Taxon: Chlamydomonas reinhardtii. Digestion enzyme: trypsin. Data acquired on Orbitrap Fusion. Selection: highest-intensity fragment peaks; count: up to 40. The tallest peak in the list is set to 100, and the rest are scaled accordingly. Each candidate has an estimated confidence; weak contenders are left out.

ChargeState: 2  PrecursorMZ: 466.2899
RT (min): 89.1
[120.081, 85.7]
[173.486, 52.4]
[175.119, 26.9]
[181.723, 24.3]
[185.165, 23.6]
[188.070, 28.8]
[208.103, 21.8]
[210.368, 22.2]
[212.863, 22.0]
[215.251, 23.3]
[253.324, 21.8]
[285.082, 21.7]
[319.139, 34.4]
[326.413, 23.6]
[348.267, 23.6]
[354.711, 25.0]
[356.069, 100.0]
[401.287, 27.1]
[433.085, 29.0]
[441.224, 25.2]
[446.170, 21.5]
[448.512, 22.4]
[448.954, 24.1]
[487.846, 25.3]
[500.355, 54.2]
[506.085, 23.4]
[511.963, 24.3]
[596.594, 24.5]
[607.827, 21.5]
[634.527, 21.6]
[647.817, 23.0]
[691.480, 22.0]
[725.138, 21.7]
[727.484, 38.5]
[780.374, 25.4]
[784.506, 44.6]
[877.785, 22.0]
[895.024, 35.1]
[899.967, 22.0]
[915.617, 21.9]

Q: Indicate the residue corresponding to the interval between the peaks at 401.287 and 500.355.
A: Observed difference: 99.068. Matching residue: valine (V). Residue mass: 99.068.

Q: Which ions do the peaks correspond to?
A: 120.081 = immonium F; 175.119 = y1; 319.139 = b3; 401.287 = y3; 500.355 = y4; 727.484 = y6; 784.506 = y7

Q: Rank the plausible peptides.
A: FGNLVILR
Reliability: 0.99